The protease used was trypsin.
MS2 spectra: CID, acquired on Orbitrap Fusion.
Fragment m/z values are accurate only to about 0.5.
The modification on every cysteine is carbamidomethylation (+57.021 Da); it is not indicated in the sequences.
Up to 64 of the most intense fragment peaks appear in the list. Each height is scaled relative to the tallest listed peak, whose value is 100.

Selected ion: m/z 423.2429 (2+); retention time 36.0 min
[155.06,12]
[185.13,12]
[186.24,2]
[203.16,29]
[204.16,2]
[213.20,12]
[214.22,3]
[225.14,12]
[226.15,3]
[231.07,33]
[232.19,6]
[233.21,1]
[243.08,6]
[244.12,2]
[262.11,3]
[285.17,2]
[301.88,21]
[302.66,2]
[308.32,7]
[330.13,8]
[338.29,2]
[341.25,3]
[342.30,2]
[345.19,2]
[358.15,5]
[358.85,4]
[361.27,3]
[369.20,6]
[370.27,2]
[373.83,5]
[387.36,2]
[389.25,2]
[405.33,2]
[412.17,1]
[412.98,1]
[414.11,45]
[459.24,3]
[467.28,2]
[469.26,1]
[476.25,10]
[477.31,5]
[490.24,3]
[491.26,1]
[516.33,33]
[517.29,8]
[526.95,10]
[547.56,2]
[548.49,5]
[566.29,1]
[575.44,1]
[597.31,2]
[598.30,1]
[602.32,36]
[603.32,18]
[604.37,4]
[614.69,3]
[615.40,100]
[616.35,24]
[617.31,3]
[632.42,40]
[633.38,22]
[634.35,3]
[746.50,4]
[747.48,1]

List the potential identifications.
VMVGNLGR
Probability: 0.99

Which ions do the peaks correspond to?
mz,ion
203.16,a2
213.20,b2-H2O
231.07,b2
232.19,y2
308.32,y6++
330.13,b3
369.20,b4-H2O
370.27,b4-H2O M+1
373.83,y7++
414.11,precursor-H2O++
459.24,y4
516.33,y5
517.29,y5 M+1
615.40,y6
616.35,y6 M+1
746.50,y7
747.48,y7 M+1

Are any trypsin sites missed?
Missed cleavages: none.

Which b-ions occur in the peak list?
b2 and b3.